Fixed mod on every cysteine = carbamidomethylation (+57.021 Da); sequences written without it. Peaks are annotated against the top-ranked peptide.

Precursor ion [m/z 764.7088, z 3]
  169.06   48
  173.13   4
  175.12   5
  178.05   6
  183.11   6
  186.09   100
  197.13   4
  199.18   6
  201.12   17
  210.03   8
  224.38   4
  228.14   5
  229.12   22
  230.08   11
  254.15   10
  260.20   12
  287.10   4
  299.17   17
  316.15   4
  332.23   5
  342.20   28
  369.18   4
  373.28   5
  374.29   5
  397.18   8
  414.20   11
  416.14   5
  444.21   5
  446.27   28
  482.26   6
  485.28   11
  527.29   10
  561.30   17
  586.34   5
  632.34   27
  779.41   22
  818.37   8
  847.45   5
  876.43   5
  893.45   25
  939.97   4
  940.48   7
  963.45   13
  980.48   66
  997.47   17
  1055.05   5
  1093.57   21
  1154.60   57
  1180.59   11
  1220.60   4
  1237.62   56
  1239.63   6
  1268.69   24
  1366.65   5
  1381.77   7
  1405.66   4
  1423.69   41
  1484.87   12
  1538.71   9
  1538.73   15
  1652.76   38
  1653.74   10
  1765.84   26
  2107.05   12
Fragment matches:
169.06: b2-NH3
173.13: internal SL-CO
183.11: internal SL-H2O
186.09: b2
201.12: internal SL
228.14: internal IN
229.12: internal LD
230.08: internal ND
287.10: internal NDG
299.17: b3
332.23: y3
342.20: internal LDL
397.18: b4-NH3
414.20: b4
416.14: internal NDGE
446.27: y4
527.29: b5
561.30: y5
632.34: y6
779.41: y7
818.37: y16-NH3^2
876.43: y8-NH3
893.45: y8
939.97: y18^2
963.45: y9-NH3
980.48: y9
997.47: y19^2
1093.57: y10
1180.59: y11
1220.60: y12-NH3
1237.62: y12
1366.65: y13
1405.66: y14-H2O
1423.69: y14
1538.71: y15
1652.76: y16
1765.84: y17
2107.05: y20
Proposed peptide: GQLDLINDGEGSLSNFADNGKK - secure
PTMs: none | Chemical formula: C96H154N28O37 | Precursor error: +0.7 ppm | Matched intensity: 75% | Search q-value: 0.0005 | Protein match: Cysteine--tRNA ligase (YNL247W, P53852) | Residues: 315-336 | Precursor neutral mass: 2291.105 Da | Residues the ladder does not order: G1-Q2, G20-K22

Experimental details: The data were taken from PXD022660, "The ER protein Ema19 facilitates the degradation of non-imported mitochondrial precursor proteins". The study covers Chlamydomonas reinhardtii and Saccharomyces cerevisiae. Recorded for this sample: material: cell lysate; medium: full medium with 2% glucose; extract: GFP-Trap co-immunoprecipitation, on-bead tryptic digest. The digestion used trypsin. These spectra were measured on Q Exactive HF. These are deconvoluted peaks, so an ion of higher charge, the precursor included, can appear at its 1+ m/z.